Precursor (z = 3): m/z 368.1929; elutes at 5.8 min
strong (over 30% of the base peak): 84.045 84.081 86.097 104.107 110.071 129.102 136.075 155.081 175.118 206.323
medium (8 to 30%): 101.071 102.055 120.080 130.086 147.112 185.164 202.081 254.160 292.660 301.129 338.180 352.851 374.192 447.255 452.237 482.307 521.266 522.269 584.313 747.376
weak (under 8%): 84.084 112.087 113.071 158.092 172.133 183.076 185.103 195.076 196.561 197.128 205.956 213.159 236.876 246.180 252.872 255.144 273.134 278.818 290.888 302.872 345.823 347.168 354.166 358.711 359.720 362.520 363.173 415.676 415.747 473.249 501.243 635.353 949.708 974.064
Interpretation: QAGVYHSNVK - 99%
Modifications: none
Molecular formula: C48H75N15O15
Cleavages seen: 6 of 9
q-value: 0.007
Taxon: Mus musculus
Precursor neutral mass: 1101.557 Da
Order taken from the database: Q1-A2, G3-V4, S7-N8
Matched peaks: immonium Q-NH3 (84.045) | immonium K-NH3 (84.081) | a1 (101.071) | immonium H (110.071) | y1-H2O (129.102) | y1-NH3 (130.086) | immonium Y (136.075) | y1 (147.112) | b2-NH3 (183.076) | y2 (246.180) | y5 2+ (292.660) | b4-H2O (338.180) | precursor-NH3 3+ (362.520) | b7-H2O 2+ (363.173) | y6 2+ (374.192) | y4 (447.255) | y8 2+ (452.237) | b5-H2O (501.243) | y5 (584.313) | y6 (747.376)

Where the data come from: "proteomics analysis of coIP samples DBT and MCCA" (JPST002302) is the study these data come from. Taxonomy: Mus musculus. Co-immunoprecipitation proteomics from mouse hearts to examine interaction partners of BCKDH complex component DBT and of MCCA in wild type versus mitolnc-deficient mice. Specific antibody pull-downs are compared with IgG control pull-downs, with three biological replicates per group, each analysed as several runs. Experimental condition: treatment: anti-MCCA antibody pull-down. Digestion enzyme: trypsin. Precursors were fragmented using HCD; instrument: Q Exactive.